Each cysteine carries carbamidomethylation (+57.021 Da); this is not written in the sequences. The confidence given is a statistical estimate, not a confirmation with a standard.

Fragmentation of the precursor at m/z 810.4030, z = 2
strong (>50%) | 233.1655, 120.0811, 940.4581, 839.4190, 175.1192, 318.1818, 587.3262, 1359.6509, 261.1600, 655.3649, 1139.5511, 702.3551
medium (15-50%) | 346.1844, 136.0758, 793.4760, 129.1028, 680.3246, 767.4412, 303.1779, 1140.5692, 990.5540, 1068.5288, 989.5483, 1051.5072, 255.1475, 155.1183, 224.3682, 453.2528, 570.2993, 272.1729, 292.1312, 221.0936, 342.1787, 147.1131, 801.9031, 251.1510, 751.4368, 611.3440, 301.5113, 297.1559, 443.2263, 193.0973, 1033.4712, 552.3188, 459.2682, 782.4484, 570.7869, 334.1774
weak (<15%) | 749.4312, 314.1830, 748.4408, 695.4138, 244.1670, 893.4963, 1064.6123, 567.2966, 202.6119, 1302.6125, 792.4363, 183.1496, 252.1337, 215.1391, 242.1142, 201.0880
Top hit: FLGYAQTHDQIGNR (prob. 99%)
PTMs: none
Share of listed intensity explained: 54%
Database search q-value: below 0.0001
From protein: Malto-oligosyltrehalose trehalohydrolase (treZ, A0ABY6ILD1)
Taxon: Streptomyces peucetius
Order not fixed by the main ion series: F1-L2, G12-N13
Peak annotations: immonium F = 120.0811, immonium Y = 136.0758, y1 = 175.1192, internal GY-CO = 193.0973, internal GY = 221.0936, a2 = 233.1655, b2 = 261.1600, internal GYA = 292.1312, b3 = 318.1818, internal LGY = 334.1774, y3 = 346.1844, y4 = 459.2682, y5-NH3 = 570.2993, y5 = 587.3262, y12(2+) = 680.3246, y6 = 702.3551, y7 = 839.4190, y8 = 940.4581, b9 = 1033.4712, y9 = 1068.5288, y10 = 1139.5511, y11 = 1302.6125, y12 = 1359.6509

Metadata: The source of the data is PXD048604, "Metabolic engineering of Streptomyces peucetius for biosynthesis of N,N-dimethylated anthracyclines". The sample under study is from Streptomyces peucetius subsp. caesius. Proteins were digested with trypsin. Acquisition: HCD on Q Exactive HF.